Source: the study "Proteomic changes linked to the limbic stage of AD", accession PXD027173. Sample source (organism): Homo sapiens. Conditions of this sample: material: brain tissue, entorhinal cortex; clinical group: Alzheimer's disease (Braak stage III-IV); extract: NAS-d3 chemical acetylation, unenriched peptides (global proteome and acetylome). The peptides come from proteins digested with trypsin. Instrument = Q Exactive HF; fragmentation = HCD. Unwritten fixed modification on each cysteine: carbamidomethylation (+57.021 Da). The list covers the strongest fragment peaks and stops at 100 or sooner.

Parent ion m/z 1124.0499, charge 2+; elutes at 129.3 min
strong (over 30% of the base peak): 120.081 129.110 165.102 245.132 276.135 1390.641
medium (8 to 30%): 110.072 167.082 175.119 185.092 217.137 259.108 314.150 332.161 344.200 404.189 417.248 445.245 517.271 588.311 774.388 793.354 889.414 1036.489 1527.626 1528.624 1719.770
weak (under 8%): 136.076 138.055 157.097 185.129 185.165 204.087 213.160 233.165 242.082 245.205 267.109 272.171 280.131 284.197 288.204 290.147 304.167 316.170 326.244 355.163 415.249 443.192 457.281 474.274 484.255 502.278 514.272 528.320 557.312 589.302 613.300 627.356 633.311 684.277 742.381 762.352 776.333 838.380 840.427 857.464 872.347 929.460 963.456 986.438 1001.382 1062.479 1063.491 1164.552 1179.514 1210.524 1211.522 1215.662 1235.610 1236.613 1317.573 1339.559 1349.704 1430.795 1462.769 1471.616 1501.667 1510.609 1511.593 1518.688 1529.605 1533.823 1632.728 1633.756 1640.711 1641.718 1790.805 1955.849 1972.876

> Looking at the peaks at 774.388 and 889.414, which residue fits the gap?
They sit 115.026 apart, and that matches aspartate (D) (residue mass 115.027).

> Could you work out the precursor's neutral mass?
From (m/z − 1.00728) × 2 we get 2246.085 Da.

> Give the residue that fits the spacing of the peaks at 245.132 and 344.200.
Observed difference: 99.068. Matching residue: valine (V). Residue mass: 99.068.

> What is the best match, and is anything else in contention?
MLVLASNQPEQFDWAINDR, probability 99%

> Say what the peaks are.
y1+ at 175.119 | y2+ at 290.147 | y3+ at 404.189 | y4+ at 517.271 | y5+ at 588.311 | y6+ at 774.388 | y7+ at 889.414 | y8+ at 1036.489 | y9+ at 1164.552 | y11+ at 1390.641 | y12+ at 1518.688 | y13+ at 1632.728 | y14+ at 1719.770 | y15+ at 1790.805 | b2+ at 245.132 | b3+ at 344.200 | b4+ at 457.281 | b5+ at 528.320 | b8+ at 857.464 | y12-NH3+ at 1501.667 | b8-NH3+ at 840.427 | a2+ at 217.137 | int VLA at 284.197 | int LVL at 326.244 | int QPE at 355.163 | imm(F) at 120.081

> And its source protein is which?
ATPase family AAA domain-containing protein 3A (ATAD3A, Q9NVI7), residues 448 to 466.

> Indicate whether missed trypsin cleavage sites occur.
None present.

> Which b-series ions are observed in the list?
b2, b3, b4, b5 and b8.